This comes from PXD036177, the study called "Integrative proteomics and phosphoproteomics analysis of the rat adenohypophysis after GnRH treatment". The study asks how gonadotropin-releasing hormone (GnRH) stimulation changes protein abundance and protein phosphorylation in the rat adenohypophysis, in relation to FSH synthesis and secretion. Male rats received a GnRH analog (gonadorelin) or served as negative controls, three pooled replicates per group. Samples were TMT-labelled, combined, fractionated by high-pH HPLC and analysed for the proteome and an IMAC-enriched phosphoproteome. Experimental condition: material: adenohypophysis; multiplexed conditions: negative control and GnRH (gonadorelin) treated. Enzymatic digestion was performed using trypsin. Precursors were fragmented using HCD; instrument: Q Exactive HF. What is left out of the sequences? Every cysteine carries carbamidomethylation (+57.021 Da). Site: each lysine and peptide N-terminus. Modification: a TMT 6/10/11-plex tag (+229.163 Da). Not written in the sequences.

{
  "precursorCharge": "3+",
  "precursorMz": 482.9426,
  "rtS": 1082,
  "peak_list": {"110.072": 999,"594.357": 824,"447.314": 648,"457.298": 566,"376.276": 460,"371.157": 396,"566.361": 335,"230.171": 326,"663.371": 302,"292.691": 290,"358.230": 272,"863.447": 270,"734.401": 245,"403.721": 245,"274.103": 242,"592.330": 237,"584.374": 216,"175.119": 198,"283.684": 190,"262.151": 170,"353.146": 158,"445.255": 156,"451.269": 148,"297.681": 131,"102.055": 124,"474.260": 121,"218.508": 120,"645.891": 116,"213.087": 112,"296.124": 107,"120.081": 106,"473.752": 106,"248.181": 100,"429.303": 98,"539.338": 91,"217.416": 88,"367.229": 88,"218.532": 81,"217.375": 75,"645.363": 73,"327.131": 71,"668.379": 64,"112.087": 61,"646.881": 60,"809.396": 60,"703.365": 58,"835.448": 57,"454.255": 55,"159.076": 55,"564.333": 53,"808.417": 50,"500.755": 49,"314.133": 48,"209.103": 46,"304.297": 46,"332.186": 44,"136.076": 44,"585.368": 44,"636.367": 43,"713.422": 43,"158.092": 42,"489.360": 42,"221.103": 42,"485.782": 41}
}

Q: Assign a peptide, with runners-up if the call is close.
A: GSAFAAEHAK (confident)

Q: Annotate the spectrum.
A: immonium E = 102.06, immonium H = 110.07, immonium F = 120.08, tag ion = 230.17, y3++ = 292.69, y1+ = 376.28, y2-H2O+ = 429.30, b3+ = 445.26, y2+ = 447.31, b8++ = 500.76, a4+ = 564.33, y3-H2O+ = 566.36, y3+ = 584.37, b4+ = 592.33, b5-H2O+ = 645.36, b5+ = 663.37, y4+ = 713.42, b6+ = 734.40, a7+ = 835.45, b7+ = 863.45

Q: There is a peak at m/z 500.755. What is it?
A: The peak at m/z 500.755 comes from b8++, that is, the first 8 residues (GSAFAAEH), charge 2+.

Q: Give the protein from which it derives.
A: Similar to UV radiation resistance associated, isoform CRA_d (Uvrag, A6I6F4), residues 275 to 284.

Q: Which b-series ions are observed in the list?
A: b3, b4, b5, b6, b7 and b8.